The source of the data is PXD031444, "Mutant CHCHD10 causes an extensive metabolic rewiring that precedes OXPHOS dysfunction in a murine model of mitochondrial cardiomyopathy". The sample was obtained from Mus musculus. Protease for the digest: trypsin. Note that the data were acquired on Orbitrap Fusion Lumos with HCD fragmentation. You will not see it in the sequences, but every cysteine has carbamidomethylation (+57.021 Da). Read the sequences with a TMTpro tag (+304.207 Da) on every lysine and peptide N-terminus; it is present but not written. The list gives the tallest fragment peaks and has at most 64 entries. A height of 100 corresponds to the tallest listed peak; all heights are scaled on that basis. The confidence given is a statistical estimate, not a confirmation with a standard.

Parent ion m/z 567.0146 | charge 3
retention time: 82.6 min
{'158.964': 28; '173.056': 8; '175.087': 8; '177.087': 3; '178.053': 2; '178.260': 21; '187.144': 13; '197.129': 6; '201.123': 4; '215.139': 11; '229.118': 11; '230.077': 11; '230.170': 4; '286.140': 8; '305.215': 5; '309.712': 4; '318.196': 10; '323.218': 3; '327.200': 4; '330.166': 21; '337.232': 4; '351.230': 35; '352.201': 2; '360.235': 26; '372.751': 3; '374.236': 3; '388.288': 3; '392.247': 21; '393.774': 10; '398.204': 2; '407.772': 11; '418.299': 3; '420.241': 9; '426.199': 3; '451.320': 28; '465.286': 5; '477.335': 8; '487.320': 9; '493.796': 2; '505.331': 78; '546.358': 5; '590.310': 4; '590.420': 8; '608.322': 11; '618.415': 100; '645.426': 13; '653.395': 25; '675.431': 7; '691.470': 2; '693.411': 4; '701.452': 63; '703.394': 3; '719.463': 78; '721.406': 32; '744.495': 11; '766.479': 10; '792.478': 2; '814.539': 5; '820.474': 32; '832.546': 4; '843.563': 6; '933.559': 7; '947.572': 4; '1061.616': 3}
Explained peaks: intact tag = 305.215 | y2²⁺ = 327.200 | a1 = 392.247 | b1 = 420.241 | y1 = 451.320 | y6²⁺ = 546.358 | b3-H2O = 590.310 | b3 = 608.322 | y2 = 653.395 | a4 = 693.411 | b4-H2O = 703.394 | b4 = 721.406 | y3 = 766.479 | a5 = 792.478 | b5 = 820.474 | b6 = 933.559
Leading candidate: DTSLVILW(ox)K 90%
Monoisotopic mass: 1698.0213 Da
Observed mass: 1698.022 Da
Residues the ladder does not order: T2-S3